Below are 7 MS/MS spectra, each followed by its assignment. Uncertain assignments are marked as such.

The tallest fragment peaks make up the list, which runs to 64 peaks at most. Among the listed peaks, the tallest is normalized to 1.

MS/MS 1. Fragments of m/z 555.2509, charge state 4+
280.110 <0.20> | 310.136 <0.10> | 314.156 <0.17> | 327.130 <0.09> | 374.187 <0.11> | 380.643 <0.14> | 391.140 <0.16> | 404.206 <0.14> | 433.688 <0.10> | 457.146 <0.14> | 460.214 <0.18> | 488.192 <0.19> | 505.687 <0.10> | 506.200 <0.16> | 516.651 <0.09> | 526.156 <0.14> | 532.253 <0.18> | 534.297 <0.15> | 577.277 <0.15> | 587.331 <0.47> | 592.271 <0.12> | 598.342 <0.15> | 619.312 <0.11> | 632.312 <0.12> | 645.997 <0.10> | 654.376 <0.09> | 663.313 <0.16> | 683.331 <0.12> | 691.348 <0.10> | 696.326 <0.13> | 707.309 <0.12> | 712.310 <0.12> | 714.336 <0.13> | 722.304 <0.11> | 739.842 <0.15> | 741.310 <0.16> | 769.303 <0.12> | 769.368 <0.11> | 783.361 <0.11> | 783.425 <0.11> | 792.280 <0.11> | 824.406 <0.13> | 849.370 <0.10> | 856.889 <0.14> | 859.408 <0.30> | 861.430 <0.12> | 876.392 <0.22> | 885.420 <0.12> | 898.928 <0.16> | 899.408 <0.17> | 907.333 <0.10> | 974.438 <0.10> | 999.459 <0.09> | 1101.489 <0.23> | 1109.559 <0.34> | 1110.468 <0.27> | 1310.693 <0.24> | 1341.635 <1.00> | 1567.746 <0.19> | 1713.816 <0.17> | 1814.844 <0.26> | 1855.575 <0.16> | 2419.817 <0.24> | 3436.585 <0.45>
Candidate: PC[+57.0215]FTFSHPNRDPMIDNNR
Confidence: 90%
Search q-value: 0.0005
Measured neutral mass: 2216.974 Da
Fragment ions:
280.110 <0.20> "?" | 310.136 <0.10> "?" | 314.156 <0.17> "?" | 327.130 <0.09> "?" | 374.187 <0.11> "?" | 380.643 <0.14> "?" | 391.140 <0.16> "?" | 404.206 <0.14> "?" | 433.688 <0.10> "?" | 457.146 <0.14> "?" | 460.214 <0.18> "?" | 488.192 <0.19> "b4-H2O" | 505.687 <0.10> "?" | 506.200 <0.16> "b4" | 516.651 <0.09> "?" | 526.156 <0.14> "?" | 532.253 <0.18> "?" | 534.297 <0.15> "?" | 577.277 <0.15> "?" | 587.331 <0.47> "?" | 592.271 <0.12> "?" | 598.342 <0.15> "?" | 619.312 <0.11> "?" | 632.312 <0.12> "?" | 645.997 <0.10> "?" | 654.376 <0.09> "?" | 663.313 <0.16> "?" | 683.331 <0.12> "?" | 691.348 <0.10> "?" | 696.326 <0.13> "?" | 707.309 <0.12> "?" | 712.310 <0.12> "?" | 714.336 <0.13> "?" | 722.304 <0.11> "b6-H2O" | 739.842 <0.15> "y12++" | 741.310 <0.16> "?" | 769.303 <0.12> "?" | 769.368 <0.11> "?" | 783.361 <0.11> "y13++" | 783.425 <0.11> "?" | 792.280 <0.11> "?" | 824.406 <0.13> "?" | 849.370 <0.10> "?" | 856.889 <0.14> "y14++" | 859.408 <0.30> "y7" | 861.430 <0.12> "?" | 876.392 <0.22> "?" | 885.420 <0.12> "?" | 898.928 <0.16> "y15-NH3++" | 899.408 <0.17> "b15-H2O++" | 907.333 <0.10> "?" | 974.438 <0.10> "b8" | 999.459 <0.09> "?" | 1101.489 <0.23> "?" | 1109.559 <0.34> "?" | 1110.468 <0.27> "?" | 1310.693 <0.24> "?" | 1341.635 <1.00> "y11" | 1567.746 <0.19> "?" | 1713.816 <0.17> "?" | 1814.844 <0.26> "?" | 1855.575 <0.16> "?" | 2419.817 <0.24> "?" | 3436.585 <0.45> "?"

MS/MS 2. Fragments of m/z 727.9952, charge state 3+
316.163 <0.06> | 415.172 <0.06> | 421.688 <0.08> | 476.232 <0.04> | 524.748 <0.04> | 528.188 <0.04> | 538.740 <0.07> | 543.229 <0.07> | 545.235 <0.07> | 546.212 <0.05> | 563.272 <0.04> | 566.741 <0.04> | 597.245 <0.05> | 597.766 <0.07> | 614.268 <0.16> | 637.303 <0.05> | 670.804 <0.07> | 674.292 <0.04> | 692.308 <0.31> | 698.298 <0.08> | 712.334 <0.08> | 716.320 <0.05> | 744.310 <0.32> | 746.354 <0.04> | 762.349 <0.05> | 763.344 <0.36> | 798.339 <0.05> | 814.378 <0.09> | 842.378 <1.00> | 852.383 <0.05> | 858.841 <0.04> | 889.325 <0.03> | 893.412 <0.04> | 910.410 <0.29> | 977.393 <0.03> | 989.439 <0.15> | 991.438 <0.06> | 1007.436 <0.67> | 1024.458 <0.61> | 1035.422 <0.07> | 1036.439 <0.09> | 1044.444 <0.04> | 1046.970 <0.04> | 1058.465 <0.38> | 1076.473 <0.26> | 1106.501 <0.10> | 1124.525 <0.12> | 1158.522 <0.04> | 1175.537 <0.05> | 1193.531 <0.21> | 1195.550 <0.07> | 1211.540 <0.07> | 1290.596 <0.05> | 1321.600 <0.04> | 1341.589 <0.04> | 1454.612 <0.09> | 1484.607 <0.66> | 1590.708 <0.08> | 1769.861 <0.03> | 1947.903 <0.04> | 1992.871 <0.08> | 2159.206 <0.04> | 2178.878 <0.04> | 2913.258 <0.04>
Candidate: NHYQAEVFSVN[-17.0265]FAESEEAK
Confidence: 65%
Not ruled out: another sequence or form 35%
Measured neutral mass: 2180.964 Da
Fragment ions:
316.163 <0.06> "?" | 415.172 <0.06> "b3" | 421.688 <0.08> "b7++" | 476.232 <0.04> "y4" | 524.748 <0.04> "?" | 528.188 <0.04> "?" | 538.740 <0.07> "b9++" | 543.229 <0.07> "b4" | 545.235 <0.07> "y10-NH3++" | 546.212 <0.05> "?" | 563.272 <0.04> "y5" | 566.741 <0.04> "?" | 597.245 <0.05> "b5-NH3" | 597.766 <0.07> "?" | 614.268 <0.16> "b5" | 637.303 <0.05> "?" | 670.804 <0.07> "y12++" | 674.292 <0.04> "y6-H2O" | 692.308 <0.31> "y6" | 698.298 <0.08> "?" | 712.334 <0.08> "?" | 716.320 <0.05> "?" | 744.310 <0.32> "?" | 746.354 <0.04> "?" | 762.349 <0.05> "?" | 763.344 <0.36> "y7" | 798.339 <0.05> "?" | 814.378 <0.09> "a7" | 842.378 <1.00> "b7" | 852.383 <0.05> "?" | 858.841 <0.04> "?" | 889.325 <0.03> "?" | 893.412 <0.04> "?" | 910.410 <0.29> "y8" | 977.393 <0.03> "?" | 989.439 <0.15> "b8" | 991.438 <0.06> "?" | 1007.436 <0.67> "y9" | 1024.458 <0.61> "?" | 1035.422 <0.07> "?" | 1036.439 <0.09> "?" | 1044.444 <0.04> "?" | 1046.970 <0.04> "?" | 1058.465 <0.38> "b9-H2O" | 1076.473 <0.26> "b9" | 1106.501 <0.10> "y10" | 1124.525 <0.12> "?" | 1158.522 <0.04> "b10-NH3" | 1175.537 <0.05> "b10" | 1193.531 <0.21> "y11" | 1195.550 <0.07> "?" | 1211.540 <0.07> "?" | 1290.596 <0.05> "?" | 1321.600 <0.04> "?" | 1341.589 <0.04> "?" | 1454.612 <0.09> "?" | 1484.607 <0.66> "?" | 1590.708 <0.08> "?" | 1769.861 <0.03> "?" | 1947.903 <0.04> "?" | 1992.871 <0.08> "?" | 2159.206 <0.04> "?" | 2178.878 <0.04> "?" | 2913.258 <0.04> "?"

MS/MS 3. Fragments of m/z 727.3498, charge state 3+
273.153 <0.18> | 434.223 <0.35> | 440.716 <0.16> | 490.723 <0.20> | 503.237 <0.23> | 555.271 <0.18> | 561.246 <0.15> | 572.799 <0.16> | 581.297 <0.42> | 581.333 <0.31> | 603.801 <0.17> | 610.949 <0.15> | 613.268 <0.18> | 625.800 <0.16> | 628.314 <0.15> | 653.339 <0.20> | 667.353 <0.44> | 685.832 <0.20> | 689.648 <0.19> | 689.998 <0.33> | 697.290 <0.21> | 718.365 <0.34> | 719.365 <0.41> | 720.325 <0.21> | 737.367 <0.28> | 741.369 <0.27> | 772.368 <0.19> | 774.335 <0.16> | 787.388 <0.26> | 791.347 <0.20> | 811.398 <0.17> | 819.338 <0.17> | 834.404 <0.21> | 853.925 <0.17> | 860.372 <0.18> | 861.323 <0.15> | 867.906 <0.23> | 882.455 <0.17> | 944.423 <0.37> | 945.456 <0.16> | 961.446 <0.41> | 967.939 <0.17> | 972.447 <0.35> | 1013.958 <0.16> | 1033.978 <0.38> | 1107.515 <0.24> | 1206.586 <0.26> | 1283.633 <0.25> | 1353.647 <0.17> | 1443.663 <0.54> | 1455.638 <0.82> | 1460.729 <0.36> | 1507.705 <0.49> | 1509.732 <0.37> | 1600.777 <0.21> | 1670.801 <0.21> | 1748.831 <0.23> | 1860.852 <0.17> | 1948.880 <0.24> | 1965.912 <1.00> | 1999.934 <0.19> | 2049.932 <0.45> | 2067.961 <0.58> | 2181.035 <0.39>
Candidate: ITSEELHYFVQN[+0.9840]HFTSAR
Confidence: 65%
Not ruled out: ITSEELHYFVQ[+0.9840]NHFTSAR 15%; another sequence or form 20%
Measured neutral mass: 2179.028 Da
Fragment ions, assuming the first:
273.153 <0.18> "?" | 434.223 <0.35> "?" | 440.716 <0.16> "?" | 490.723 <0.20> "?" | 503.237 <0.23> "?" | 555.271 <0.18> "?" | 561.246 <0.15> "?" | 572.799 <0.16> "?" | 581.297 <0.42> "y5" | 581.333 <0.31> "?" | 603.801 <0.17> "?" | 610.949 <0.15> "?" | 613.268 <0.18> "?" | 625.800 <0.16> "?" | 628.314 <0.15> "?" | 653.339 <0.20> "?" | 667.353 <0.44> "?" | 685.832 <0.20> "y11++" | 689.648 <0.19> "?" | 689.998 <0.33> "?" | 697.290 <0.21> "?" | 718.365 <0.34> "y6" | 719.365 <0.41> "?" | 720.325 <0.21> "?" | 737.367 <0.28> "?" | 741.369 <0.27> "?" | 772.368 <0.19> "?" | 774.335 <0.16> "?" | 787.388 <0.26> "?" | 791.347 <0.20> "?" | 811.398 <0.17> "?" | 819.338 <0.17> "?" | 834.404 <0.21> "?" | 853.925 <0.17> "?" | 860.372 <0.18> "?" | 861.323 <0.15> "?" | 867.906 <0.23> "?" | 882.455 <0.17> "?" | 944.423 <0.37> "y8-NH3" | 945.456 <0.16> "?" | 961.446 <0.41> "y8" | 967.939 <0.17> "b16++" | 972.447 <0.35> "?" | 1013.958 <0.16> "?" | 1033.978 <0.38> "y17++" | 1107.515 <0.24> "?" | 1206.586 <0.26> "?" | 1283.633 <0.25> "?" | 1353.647 <0.17> "y11-NH3" | 1443.663 <0.54> "?" | 1455.638 <0.82> "?" | 1460.729 <0.36> "?" | 1507.705 <0.49> "y12" | 1509.732 <0.37> "?" | 1600.777 <0.21> "?" | 1670.801 <0.21> "?" | 1748.831 <0.23> "?" | 1860.852 <0.17> "y15-H2O" | 1948.880 <0.24> "y16-NH3" | 1965.912 <1.00> "y16" | 1999.934 <0.19> "?" | 2049.932 <0.45> "y17-NH3" | 2067.961 <0.58> "?" | 2181.035 <0.39> "?"

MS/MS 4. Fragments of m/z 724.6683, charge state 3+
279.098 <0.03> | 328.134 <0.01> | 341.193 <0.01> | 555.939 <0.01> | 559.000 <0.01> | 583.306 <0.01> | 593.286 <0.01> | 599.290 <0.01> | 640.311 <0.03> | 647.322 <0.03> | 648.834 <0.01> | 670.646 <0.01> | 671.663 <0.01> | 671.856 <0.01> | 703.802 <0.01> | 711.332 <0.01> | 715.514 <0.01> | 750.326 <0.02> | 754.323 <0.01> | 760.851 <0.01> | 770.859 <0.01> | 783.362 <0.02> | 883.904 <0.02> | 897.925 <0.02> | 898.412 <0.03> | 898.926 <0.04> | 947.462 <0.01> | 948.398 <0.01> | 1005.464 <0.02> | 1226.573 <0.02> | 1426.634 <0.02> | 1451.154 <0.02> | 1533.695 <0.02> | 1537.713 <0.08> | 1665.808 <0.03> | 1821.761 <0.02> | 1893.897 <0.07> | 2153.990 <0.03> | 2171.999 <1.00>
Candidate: YDVEKDEPVRDAN[+0.9840]GYC[+57.0215]IK
Confidence: 80%
Not ruled out: another sequence or form 20%
Measured neutral mass: 2170.983 Da
Fragment ions:
279.098 <0.03> "b2" | 328.134 <0.01> "?" | 341.193 <0.01> "?" | 555.939 <0.01> "?" | 559.000 <0.01> "?" | 583.306 <0.01> "y4" | 593.286 <0.01> "?" | 599.290 <0.01> "?" | 640.311 <0.03> "y5" | 647.322 <0.03> "y11++" | 648.834 <0.01> "?" | 670.646 <0.01> "?" | 671.663 <0.01> "?" | 671.856 <0.01> "?" | 703.802 <0.01> "?" | 711.332 <0.01> "?" | 715.514 <0.01> "?" | 750.326 <0.02> "b6" | 754.323 <0.01> "?" | 760.851 <0.01> "y13-NH3++" | 770.859 <0.01> "?" | 783.362 <0.02> "?" | 883.904 <0.02> "?" | 897.925 <0.02> "y15++" | 898.412 <0.03> "?" | 898.926 <0.04> "?" | 947.462 <0.01> "y16++" | 948.398 <0.01> "b16-NH3++" | 1005.464 <0.02> "?" | 1226.573 <0.02> "?" | 1426.634 <0.02> "?" | 1451.154 <0.02> "?" | 1533.695 <0.02> "?" | 1537.713 <0.08> "y13" | 1665.808 <0.03> "y14" | 1821.761 <0.02> "?" | 1893.897 <0.07> "y16" | 2153.990 <0.03> "?" | 2171.999 <1.00> "precursor"

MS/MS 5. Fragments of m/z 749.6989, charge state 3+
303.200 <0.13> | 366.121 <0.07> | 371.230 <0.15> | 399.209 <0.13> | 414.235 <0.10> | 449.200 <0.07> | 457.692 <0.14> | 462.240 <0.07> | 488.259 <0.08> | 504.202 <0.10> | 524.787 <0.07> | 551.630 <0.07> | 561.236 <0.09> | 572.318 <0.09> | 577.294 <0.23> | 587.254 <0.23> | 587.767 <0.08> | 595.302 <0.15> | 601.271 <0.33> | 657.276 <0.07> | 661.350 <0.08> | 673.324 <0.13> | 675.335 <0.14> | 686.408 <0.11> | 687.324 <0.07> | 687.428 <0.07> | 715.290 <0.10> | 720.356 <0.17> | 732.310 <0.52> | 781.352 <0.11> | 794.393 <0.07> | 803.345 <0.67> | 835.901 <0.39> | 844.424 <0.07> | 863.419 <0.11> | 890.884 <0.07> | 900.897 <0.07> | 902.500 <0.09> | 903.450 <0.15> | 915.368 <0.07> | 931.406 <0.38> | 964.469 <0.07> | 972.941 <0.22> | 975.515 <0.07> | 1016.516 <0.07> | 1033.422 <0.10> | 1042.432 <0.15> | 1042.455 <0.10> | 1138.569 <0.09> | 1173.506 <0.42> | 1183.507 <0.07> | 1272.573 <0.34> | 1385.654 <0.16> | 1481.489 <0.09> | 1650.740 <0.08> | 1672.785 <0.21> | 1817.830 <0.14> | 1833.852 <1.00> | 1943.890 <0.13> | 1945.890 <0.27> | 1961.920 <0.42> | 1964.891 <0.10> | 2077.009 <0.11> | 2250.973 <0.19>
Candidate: TAIQYGIDIVNQQAMSDSHR
Confidence: 99%
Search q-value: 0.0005
Measured neutral mass: 2246.075 Da
Fragment ions:
303.200 <0.13> "?" | 366.121 <0.07> "?" | 371.230 <0.15> "?" | 399.209 <0.13> "y3" | 414.235 <0.10> "b4" | 449.200 <0.07> "int(YGID)" | 457.692 <0.14> "y8-NH3++" | 462.240 <0.07> "?" | 488.259 <0.08> "?" | 504.202 <0.10> "?" | 524.787 <0.07> "?" | 551.630 <0.07> "?" | 561.236 <0.09> "?" | 572.318 <0.09> "?" | 577.294 <0.23> "b5" | 587.254 <0.23> "y10++" | 587.767 <0.08> "?" | 595.302 <0.15> "?" | 601.271 <0.33> "y5" | 657.276 <0.07> "?" | 661.350 <0.08> "?" | 673.324 <0.13> "?" | 675.335 <0.14> "?" | 686.408 <0.11> "?" | 687.324 <0.07> "?" | 687.428 <0.07> "?" | 715.290 <0.10> "y6-NH3" | 720.356 <0.17> "?" | 732.310 <0.52> "y6" | 781.352 <0.11> "?" | 794.393 <0.07> "?" | 803.345 <0.67> "y7" | 835.901 <0.39> "y15++" | 844.424 <0.07> "b8-H2O" | 863.419 <0.11> "?" | 890.884 <0.07> "?" | 900.897 <0.07> "?" | 902.500 <0.09> "?" | 903.450 <0.15> "?" | 915.368 <0.07> "?" | 931.406 <0.38> "y8" | 964.469 <0.07> "?" | 972.941 <0.22> "y17-NH3++" | 975.515 <0.07> "b9" | 1016.516 <0.07> "?" | 1033.422 <0.10> "?" | 1042.432 <0.15> "y9-NH3" | 1042.455 <0.10> "?" | 1138.569 <0.09> "?" | 1173.506 <0.42> "y10" | 1183.507 <0.07> "?" | 1272.573 <0.34> "y11" | 1385.654 <0.16> "y12" | 1481.489 <0.09> "?" | 1650.740 <0.08> "?" | 1672.785 <0.21> "?" | 1817.830 <0.14> "?" | 1833.852 <1.00> "y16" | 1943.890 <0.13> "y17-H2O" | 1945.890 <0.27> "?" | 1961.920 <0.42> "y17" | 1964.891 <0.10> "?" | 2077.009 <0.11> "?" | 2250.973 <0.19> "?"

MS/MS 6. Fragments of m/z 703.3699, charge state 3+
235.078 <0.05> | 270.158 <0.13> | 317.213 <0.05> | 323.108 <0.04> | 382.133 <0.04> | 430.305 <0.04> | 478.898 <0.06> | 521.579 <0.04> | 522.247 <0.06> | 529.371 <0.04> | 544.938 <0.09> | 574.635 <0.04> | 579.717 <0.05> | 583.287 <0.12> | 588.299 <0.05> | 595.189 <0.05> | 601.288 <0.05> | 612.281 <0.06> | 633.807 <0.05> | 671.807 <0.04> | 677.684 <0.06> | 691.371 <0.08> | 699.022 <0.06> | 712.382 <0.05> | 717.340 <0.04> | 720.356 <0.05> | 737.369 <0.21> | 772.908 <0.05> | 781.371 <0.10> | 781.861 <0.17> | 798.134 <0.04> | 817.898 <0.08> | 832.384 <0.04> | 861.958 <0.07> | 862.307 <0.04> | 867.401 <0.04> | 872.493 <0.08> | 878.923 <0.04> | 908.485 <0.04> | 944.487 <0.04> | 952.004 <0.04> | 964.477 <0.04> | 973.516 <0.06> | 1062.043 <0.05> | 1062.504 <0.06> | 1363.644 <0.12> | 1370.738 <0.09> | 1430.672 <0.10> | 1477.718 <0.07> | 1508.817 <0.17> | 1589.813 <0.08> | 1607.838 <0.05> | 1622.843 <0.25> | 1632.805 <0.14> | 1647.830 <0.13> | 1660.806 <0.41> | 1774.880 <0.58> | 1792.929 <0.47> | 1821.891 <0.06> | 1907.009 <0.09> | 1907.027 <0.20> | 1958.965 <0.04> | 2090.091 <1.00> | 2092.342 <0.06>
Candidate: W[+15.9949]LAVDHENVRPDMVLLGK
Confidence: 70%
Not ruled out: another sequence or form 30%
Measured neutral mass: 2107.088 Da
Fragment ions:
235.078 <0.05> "?" | 270.158 <0.13> "?" | 317.213 <0.05> "y3" | 323.108 <0.04> "?" | 382.133 <0.04> "int(DHE)" | 430.305 <0.04> "y4" | 478.898 <0.06> "?" | 521.579 <0.04> "?" | 522.247 <0.06> "?" | 529.371 <0.04> "y5" | 544.938 <0.09> "?" | 574.635 <0.04> "y15+++" | 579.717 <0.05> "?" | 583.287 <0.12> "b5-H2O" | 588.299 <0.05> "?" | 595.189 <0.05> "?" | 601.288 <0.05> "b5" | 612.281 <0.06> "?" | 633.807 <0.05> "?" | 671.807 <0.04> "?" | 677.684 <0.06> "?" | 691.371 <0.08> "?" | 699.022 <0.06> "?" | 712.382 <0.05> "?" | 717.340 <0.04> "?" | 720.356 <0.05> "b6-H2O" | 737.369 <0.21> "?" | 772.908 <0.05> "?" | 781.371 <0.10> "b13-H2O++" | 781.861 <0.17> "b13-NH3++" | 798.134 <0.04> "?" | 817.898 <0.08> "?" | 832.384 <0.04> "?" | 861.958 <0.07> "?" | 862.307 <0.04> "?" | 867.401 <0.04> "b7" | 872.493 <0.08> "y8" | 878.923 <0.04> "?" | 908.485 <0.04> "?" | 944.487 <0.04> "b16-NH3++" | 952.004 <0.04> "?" | 964.477 <0.04> "?" | 973.516 <0.06> "?" | 1062.043 <0.05> "?" | 1062.504 <0.06> "b9-H2O" | 1363.644 <0.12> "?" | 1370.738 <0.09> "y12" | 1430.672 <0.10> "b12-H2O" | 1477.718 <0.07> "?" | 1508.817 <0.17> "?" | 1589.813 <0.08> "?" | 1607.838 <0.05> "?" | 1622.843 <0.25> "y14" | 1632.805 <0.14> "?" | 1647.830 <0.13> "?" | 1660.806 <0.41> "b14-H2O" | 1774.880 <0.58> "b15-NH3" | 1792.929 <0.47> "y16" | 1821.891 <0.06> "?" | 1907.009 <0.09> "?" | 1907.027 <0.20> "?" | 1958.965 <0.04> "?" | 2090.091 <1.00> "?" | 2092.342 <0.06> "?"

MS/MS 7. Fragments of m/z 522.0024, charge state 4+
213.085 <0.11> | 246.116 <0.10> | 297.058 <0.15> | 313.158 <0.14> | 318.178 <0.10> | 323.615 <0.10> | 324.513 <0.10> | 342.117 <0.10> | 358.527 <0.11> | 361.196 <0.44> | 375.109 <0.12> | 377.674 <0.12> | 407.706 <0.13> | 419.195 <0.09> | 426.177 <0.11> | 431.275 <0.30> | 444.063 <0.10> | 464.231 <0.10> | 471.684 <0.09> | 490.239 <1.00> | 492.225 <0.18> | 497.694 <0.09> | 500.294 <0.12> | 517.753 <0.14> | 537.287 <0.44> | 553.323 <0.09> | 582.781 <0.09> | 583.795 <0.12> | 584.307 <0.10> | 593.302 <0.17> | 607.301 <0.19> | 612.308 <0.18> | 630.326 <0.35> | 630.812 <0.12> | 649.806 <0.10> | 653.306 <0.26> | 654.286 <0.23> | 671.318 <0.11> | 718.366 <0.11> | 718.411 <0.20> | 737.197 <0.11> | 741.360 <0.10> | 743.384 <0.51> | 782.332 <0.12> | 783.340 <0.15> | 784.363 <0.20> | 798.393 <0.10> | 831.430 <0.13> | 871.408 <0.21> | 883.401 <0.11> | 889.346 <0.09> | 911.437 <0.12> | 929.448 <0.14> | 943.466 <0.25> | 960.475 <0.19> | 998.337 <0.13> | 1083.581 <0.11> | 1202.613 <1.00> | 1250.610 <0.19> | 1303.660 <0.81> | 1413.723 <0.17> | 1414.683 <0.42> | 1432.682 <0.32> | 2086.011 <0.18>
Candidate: QLHEYE[-18.0106]TELEDERKQR
Confidence: 55%
Not ruled out: QLHEYET[-18.0106]ELEDERKQR 25%; QLHE[-18.0106]YETELEDERKQR 5%; another sequence or form 15%
Measured neutral mass: 2083.980 Da
Fragment ions, assuming the first:
213.085 <0.11> "int(E[-18.0106]T)" | 246.116 <0.10> "b4-NH3++" | 297.058 <0.15> "?" | 313.158 <0.14> "?" | 318.178 <0.10> "?" | 323.615 <0.10> "?" | 324.513 <0.10> "?" | 342.117 <0.10> "?" | 358.527 <0.11> "y8+++" | 361.196 <0.44> "b3-H2O" | 375.109 <0.12> "?" | 377.674 <0.12> "?" | 407.706 <0.13> "y6-NH3++" | 419.195 <0.09> "?" | 426.177 <0.11> "?" | 431.275 <0.30> "y3" | 444.063 <0.10> "?" | 464.231 <0.10> "?" | 471.684 <0.09> "?" | 490.239 <1.00> "b4-H2O" | 492.225 <0.18> "?" | 497.694 <0.09> "?" | 500.294 <0.12> "?" | 517.753 <0.14> "precursor-NH3++++" | 537.287 <0.44> "y8++" | 553.323 <0.09> "?" | 582.781 <0.09> "?" | 583.795 <0.12> "?" | 584.307 <0.10> "?" | 593.302 <0.17> "y9-NH3++" | 607.301 <0.19> "?" | 612.308 <0.18> "?" | 630.326 <0.35> "?" | 630.812 <0.12> "?" | 649.806 <0.10> "?" | 653.306 <0.26> "b5-H2O" | 654.286 <0.23> "b5-NH3" | 671.318 <0.11> "b5" | 718.366 <0.11> "?" | 718.411 <0.20> "?" | 737.197 <0.11> "?" | 741.360 <0.10> "?" | 743.384 <0.51> "?" | 782.332 <0.12> "b6" | 783.340 <0.15> "?" | 784.363 <0.20> "?" | 798.393 <0.10> "?" | 831.430 <0.13> "y6" | 871.408 <0.21> "?" | 883.401 <0.11> "b7" | 889.346 <0.09> "?" | 911.437 <0.12> "?" | 929.448 <0.14> "?" | 943.466 <0.25> "y7-NH3" | 960.475 <0.19> "y7" | 998.337 <0.13> "?" | 1083.581 <0.11> "?" | 1202.613 <1.00> "y9" | 1250.610 <0.19> "?" | 1303.660 <0.81> "y10" | 1413.723 <0.17> "?" | 1414.683 <0.42> "y11" | 1432.682 <0.32> "?" | 2086.011 <0.18> "?"

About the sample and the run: Sample from Mus musculus. The proteins underwent trypsin digestion. Data acquired on timsTOF Pro. Fragment m/z values are singly charged equivalents where a charge could be assigned, and as recorded otherwise.